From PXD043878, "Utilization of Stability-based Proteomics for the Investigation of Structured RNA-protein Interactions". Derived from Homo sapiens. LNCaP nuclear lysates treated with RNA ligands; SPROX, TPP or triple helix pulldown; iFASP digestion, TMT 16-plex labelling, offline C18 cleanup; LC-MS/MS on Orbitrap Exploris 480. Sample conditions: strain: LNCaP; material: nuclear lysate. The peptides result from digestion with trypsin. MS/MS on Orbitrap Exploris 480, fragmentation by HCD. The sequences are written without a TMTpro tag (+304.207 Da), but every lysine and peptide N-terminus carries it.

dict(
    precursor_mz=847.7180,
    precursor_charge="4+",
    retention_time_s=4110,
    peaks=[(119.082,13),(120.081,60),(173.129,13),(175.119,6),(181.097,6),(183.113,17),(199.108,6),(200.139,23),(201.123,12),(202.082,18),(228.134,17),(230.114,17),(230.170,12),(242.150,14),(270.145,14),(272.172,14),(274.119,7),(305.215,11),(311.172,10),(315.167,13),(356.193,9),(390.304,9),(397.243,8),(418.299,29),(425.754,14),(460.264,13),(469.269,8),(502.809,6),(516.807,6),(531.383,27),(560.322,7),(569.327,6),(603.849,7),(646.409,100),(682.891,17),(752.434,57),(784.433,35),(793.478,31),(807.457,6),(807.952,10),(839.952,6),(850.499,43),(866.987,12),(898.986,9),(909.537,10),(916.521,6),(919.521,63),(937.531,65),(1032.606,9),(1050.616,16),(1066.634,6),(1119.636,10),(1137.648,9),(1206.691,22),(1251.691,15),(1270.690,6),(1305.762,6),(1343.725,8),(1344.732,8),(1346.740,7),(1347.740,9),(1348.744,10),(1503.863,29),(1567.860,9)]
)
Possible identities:
1. LLDFGSLSNLQVTQPTVGM(ox)NFKTPR [99%]
Precursor error: -2.6 ppm
Bonds covered: 15 of 24
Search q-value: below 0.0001
Protein match: Small ribosomal subunit protein eS17 (RPS17, P08708)
Residues: 108-132
Organism: Homo sapiens
Peak identities: 120.081 imm F; 173.129 internal-SL-CO; 175.119 y1; 181.097 internal-PT-H2O; 183.113 internal-SL-H2O; 199.108 internal-PT; 200.139 internal-NL-CO; 201.123 internal-SL; 202.082 internal-SN; 228.134 internal-NL; 230.114 internal-TQ; 242.150 internal-LQ; 272.172 y2; 305.215 tag ion; 315.167 internal-LSN; 356.193 y3-NH3; 390.304 a1; 418.299 b1; 531.383 b2; 646.409 b3; 752.434 y11-CH4SO^2+; 784.433 y11^2+; 793.478 b4; 839.952 y12-NH3^2+; 850.499 b5; 866.987 y13-CH4SO^2+; 898.986 y13^2+; 909.537 a6; 919.521 b6-H2O; 937.531 b6; 1032.606 b7-H2O; 1050.616 b7; 1066.634 y6; 1119.636 b8-H2O; 1137.648 b8; 1206.691 y8-CH4SO; 1251.691 b9; 1270.690 y8; 1305.762 y9-CH4SO; 1347.740 b10-NH3; 1348.744 b10-NH3 isotope; 1503.863 y11-CH4SO; 1567.860 y11